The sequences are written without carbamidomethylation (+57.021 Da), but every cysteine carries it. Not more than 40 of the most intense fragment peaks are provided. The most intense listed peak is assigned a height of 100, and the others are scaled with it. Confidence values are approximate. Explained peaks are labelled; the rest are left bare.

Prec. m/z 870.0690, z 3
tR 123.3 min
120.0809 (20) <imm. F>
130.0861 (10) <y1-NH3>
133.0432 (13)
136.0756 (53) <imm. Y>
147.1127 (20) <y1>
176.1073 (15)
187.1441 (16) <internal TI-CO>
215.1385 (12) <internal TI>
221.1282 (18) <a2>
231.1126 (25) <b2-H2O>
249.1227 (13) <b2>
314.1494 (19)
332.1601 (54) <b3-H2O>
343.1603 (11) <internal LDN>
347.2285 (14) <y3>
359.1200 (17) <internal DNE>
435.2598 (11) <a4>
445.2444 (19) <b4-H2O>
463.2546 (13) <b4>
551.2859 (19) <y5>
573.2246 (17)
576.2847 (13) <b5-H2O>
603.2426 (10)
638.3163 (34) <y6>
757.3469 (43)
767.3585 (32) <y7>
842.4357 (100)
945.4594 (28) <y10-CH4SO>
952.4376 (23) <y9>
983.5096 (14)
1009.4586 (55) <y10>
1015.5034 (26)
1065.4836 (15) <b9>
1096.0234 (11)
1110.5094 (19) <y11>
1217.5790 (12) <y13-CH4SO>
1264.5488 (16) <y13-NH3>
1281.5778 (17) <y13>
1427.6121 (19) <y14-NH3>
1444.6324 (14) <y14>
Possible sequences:
  FTTIMLDNEVYGNTGGQESGM(+15.99)SIK (0.99)
PTMs: oxidation on M21
Molecular formula: C110H174N28O41S2
Error: +0.7 ppm
Backbone bonds with an ion: 13 of 23
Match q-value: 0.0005
Precursor neutral mass: 2607.185 Da
Residues whose order the peaks leave open: F1-T2, T3-I4, M5-E9, G12-N13, G16-Q17, G20-M21, S22-I23

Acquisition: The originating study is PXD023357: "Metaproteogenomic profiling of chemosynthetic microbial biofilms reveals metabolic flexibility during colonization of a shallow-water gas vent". The sample: organism: microbial mat metagenome (Epsilon- and Gammaproteobacteria); material: filamentous microbial biofilm; setting: shallow-water marine gas vent, about 3 m depth; extract: total protein, Laemmli buffer and urea, in-gel trypsin digest; method: label-free nanoLC-MS/MS, C18, Q Exactive HF, data-dependent acquisition. The peptides come from proteins digested with trypsin.